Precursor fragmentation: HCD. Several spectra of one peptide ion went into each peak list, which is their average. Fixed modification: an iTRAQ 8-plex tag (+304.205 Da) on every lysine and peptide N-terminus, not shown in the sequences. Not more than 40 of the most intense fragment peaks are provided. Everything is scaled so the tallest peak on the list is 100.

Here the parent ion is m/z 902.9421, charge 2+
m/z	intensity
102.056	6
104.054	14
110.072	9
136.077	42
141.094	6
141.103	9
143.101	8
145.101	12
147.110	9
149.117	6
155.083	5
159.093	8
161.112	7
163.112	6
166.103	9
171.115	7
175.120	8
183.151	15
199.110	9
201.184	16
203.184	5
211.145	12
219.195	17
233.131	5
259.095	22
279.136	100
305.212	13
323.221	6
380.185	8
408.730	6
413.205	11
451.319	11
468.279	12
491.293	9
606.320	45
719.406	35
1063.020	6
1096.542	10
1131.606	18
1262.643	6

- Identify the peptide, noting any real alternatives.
  WDLPLSDMYTPY - very high, 99%

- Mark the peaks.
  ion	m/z
imm. M	104.054
imm. Y	136.077
imm. W	159.093
int. TP-CO	171.115
int. LP-CO	183.151
int. TP	199.110
int. LP	211.145
y2	279.136
tag ion	305.212
y3	380.185
int. PLSD	413.205
b1	491.293
b2	606.320
b3	719.406
b7	1131.606
b8	1262.643

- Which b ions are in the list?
  b1, b2, b3, b7 and b8.

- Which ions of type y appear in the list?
  y2 and y3.